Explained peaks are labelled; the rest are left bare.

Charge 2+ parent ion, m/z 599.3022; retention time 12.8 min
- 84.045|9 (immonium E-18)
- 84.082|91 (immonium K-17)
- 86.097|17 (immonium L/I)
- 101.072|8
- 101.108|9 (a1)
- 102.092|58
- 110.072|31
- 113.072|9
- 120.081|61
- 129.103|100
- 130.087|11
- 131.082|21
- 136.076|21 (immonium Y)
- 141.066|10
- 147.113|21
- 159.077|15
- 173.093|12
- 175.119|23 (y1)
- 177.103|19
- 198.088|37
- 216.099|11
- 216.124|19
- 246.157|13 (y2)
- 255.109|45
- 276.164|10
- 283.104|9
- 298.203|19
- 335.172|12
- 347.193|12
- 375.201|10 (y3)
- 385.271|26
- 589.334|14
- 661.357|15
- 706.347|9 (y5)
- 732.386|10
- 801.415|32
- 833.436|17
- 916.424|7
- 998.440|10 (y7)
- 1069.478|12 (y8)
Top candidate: KAYELW(+31.99)EAR
ID confidence: about even

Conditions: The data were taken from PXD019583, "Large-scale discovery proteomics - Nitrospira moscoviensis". Sample species: Nitrospira moscoviensis. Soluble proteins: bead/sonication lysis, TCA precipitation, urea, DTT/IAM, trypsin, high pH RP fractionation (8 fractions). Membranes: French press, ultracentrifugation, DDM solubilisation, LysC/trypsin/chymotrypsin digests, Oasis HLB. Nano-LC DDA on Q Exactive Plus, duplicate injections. Digestion protease: trypsin.